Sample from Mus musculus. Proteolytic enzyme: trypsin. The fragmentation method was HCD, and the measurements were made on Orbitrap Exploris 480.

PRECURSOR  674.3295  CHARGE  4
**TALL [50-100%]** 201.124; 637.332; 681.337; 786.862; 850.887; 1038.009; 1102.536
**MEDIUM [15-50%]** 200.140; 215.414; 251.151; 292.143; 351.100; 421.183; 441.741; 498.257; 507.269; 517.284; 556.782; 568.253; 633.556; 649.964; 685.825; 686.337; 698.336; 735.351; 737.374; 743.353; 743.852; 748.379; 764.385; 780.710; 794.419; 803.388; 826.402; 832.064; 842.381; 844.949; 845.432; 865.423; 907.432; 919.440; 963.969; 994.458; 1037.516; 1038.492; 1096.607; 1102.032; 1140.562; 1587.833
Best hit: TVPGHEFLLQSDEETELRDWHR
Certainty: 99%
Next best: none found
Elemental formula: C118H176N34O39
Mass error: +2.0 ppm
Backbone bonds with an ion: 13 of 21
Protein match: ArhGAP9 (Arhgap9, Q1HDU4)
Residues whose order the peaks leave open: T1-V2, P3-G4, T15-E16, L17-D19, W20-R22
Explained peaks: 498.26 y3; 441.74 y6^2; 556.78 y8^2; 685.83 y10^2; 743.35 y11^2; 786.86 y12^2; 850.89 y13^2; 907.43 y14^2; 963.97 y15^2; 1037.52 y16^2; 1102.03 y17^2; 780.71 y18^3; 832.06 y20^3; 201.12 b2; 292.14 int(PGH); 421.18 int(PGHE); 568.25 int(PGHEF); 681.34 int(PGHEFL); 743.85 y11^2+i; 1038.01 y16^2+i; 1102.54 y17^2+i